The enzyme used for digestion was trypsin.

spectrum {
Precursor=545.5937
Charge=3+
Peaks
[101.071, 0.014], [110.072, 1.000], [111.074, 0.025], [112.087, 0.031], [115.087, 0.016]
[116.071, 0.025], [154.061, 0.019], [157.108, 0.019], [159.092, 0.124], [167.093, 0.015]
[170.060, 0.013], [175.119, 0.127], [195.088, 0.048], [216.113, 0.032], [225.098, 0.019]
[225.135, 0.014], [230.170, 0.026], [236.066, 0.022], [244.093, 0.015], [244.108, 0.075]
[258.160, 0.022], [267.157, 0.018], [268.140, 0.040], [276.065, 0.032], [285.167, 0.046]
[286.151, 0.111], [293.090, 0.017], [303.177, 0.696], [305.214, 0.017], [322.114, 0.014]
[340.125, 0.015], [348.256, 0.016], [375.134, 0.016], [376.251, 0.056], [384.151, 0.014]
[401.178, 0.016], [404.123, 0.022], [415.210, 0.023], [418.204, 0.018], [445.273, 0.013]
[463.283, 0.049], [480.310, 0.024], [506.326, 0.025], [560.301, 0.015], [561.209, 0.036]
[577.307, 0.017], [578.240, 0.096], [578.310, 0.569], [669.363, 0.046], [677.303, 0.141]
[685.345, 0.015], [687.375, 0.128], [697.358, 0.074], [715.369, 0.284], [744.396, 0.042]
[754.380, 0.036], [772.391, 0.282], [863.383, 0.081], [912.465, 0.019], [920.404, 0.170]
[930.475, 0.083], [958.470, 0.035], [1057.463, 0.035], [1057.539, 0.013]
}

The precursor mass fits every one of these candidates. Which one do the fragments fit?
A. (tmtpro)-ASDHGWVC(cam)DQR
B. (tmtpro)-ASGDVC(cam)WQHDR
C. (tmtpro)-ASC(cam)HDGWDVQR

Select A ((tmtpro)-ASDHGWVC(cam)DQR). b and y ions with a match: 15 for A, 3 for B and 4 for C.

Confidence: confident, 99%
Matched peaks: Q immonium (101.071) | H immonium (110.072) | H immonium M+1 (111.074) | R-NH3 immonium (112.087) | y1-H2O (157.108) | W immonium (159.092) | internal HG-CO (167.093) | y1 (175.119) | internal HG (195.088) | internal GW-CO (216.113) | internal DQ (244.093) | internal GW (244.108) | internal C(cam)D (276.065) | y2-H2O (285.167) | y2-NH3 (286.151) | y2 (303.177) | tag ion (305.214) | internal SDH-H2O (322.114) | internal SDH (340.125) | a1 (348.256) | internal VC(cam)D (375.134) | b1 (376.251) | y3-NH3 (401.178) | internal C(cam)DQ (404.123) | y3 (418.204) | b2-H2O (445.273) | b2 (463.283) | b3-H2O (560.301) | y4-NH3 (561.209) | y4 (578.240) | b3 (578.310) | y5 (677.303) | a4 (687.375) | b4-H2O (697.358) | b4 (715.369) | a5 (744.396) | b5-H2O (754.380) | b5 (772.391) | y6 (863.383) | y7 (920.404) | a6 (930.475) | b6 (958.470) | y8 (1057.463) | b7 (1057.539)